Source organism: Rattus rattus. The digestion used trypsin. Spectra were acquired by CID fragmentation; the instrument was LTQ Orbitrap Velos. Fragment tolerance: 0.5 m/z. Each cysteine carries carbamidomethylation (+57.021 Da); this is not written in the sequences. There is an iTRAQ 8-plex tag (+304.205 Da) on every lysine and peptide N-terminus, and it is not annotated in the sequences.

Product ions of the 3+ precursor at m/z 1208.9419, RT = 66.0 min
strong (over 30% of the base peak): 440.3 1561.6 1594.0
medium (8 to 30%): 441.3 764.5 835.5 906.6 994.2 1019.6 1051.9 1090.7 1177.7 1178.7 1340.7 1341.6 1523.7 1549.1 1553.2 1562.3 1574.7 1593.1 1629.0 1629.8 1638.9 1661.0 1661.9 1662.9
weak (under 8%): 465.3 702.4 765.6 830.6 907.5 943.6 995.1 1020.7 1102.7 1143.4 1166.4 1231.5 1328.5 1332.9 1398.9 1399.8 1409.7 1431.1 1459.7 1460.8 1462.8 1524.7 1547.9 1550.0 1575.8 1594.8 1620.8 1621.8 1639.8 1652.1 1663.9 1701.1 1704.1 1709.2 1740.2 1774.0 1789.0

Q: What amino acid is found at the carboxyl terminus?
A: That is arginine (R).

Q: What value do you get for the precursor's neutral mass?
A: Neutral mass: 3623.804 Da; formula: (m/z − 1.00728) × 3.

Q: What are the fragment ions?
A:
440.3	y4
702.4	y6
830.6	y7
1090.7	y9
1177.7	y10
1340.7	y11
994.2	y14²⁺
1051.9	y15²⁺
465.3	b1
764.5	b4
835.5	b5
906.6	b6
1019.6	b7
1523.7	b11
1638.9	b12
1143.4	b15²⁺
1593.1	b22²⁺
1620.8	b12-H2O
1332.9	b18-H2O²⁺
441.3	y4 iso1
765.6	b4 iso1
907.5	b6 iso1
1020.7	b7 iso1
1178.7	y10 iso1
1341.6	y11 iso1
1524.7	b11 iso1
1639.8	b12 iso1

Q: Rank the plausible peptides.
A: {"CGNQAAIM[Oxidation]ELDDTLKYSFLQFDPAPR": "firm, 99%"}

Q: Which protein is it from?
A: Serine/threonine-protein phosphatase 2A catalytic subunit alpha isoform (Ppp2ca, P63331, Rattus norvegicus), residues 269 to 294 (shared; other genes: 2).

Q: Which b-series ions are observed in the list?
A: b1, b4, b5, b6, b7, b11, b12, b15 and b22.

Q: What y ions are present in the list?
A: y4, y6, y7, y9, y10, y11, y14 and y15.